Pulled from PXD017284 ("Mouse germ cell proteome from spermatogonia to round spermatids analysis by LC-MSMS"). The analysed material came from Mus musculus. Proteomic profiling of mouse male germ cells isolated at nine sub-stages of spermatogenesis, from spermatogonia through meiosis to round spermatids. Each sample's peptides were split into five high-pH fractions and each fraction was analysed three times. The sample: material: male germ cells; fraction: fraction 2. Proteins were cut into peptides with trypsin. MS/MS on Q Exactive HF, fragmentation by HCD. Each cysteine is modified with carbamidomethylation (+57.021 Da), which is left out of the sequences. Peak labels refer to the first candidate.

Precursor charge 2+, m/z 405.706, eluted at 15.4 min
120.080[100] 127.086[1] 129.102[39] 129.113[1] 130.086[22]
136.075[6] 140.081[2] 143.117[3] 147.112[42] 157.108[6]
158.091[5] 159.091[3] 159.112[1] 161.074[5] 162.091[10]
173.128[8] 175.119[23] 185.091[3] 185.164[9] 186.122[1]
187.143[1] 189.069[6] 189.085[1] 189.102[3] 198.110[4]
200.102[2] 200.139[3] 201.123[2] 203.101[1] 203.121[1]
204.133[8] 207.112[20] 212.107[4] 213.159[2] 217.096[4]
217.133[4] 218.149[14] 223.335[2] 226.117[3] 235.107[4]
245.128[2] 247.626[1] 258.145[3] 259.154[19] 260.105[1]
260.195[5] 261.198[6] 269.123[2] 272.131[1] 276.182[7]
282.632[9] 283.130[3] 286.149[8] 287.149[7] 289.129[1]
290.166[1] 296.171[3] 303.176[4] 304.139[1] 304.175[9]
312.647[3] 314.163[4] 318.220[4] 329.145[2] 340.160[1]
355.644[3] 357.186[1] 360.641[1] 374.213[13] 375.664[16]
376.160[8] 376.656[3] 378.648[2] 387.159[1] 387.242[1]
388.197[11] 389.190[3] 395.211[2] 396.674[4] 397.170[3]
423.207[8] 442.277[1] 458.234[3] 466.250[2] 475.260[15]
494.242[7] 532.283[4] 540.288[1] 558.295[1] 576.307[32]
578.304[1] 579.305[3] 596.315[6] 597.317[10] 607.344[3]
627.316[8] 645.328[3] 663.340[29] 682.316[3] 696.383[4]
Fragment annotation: 175.119 is y1, 303.176 is y2, 374.213 is y3, 475.260 is y4, 576.307 is y5, 663.340 is y6, 235.107 is b2, 157.108 is y1-H2O, 158.091 is y1-NH3, 286.149 is y2-NH3, 357.186 is y3-NH3, 458.234 is y4-NH3, 558.295 is y5-H2O, 645.328 is y6-H2O, 217.096 is b2-H2O, 207.112 is a2, 120.080 is imm. F, 129.113 is imm. R
Leading candidate: FSTTAQR, probability 0.99
Modified residues: none
Chemical formula: C34H55N11O12
Calculated mass: 809.4032 Da
Bonds covered: 6 of 6
From protein: Kinesin-like protein KIF20B (Kif20b, Q80WE4)
Protein positions: 470-476
Taxon: Mus musculus
Neutral mass: 809.397 Da
Stretches of unproven order: none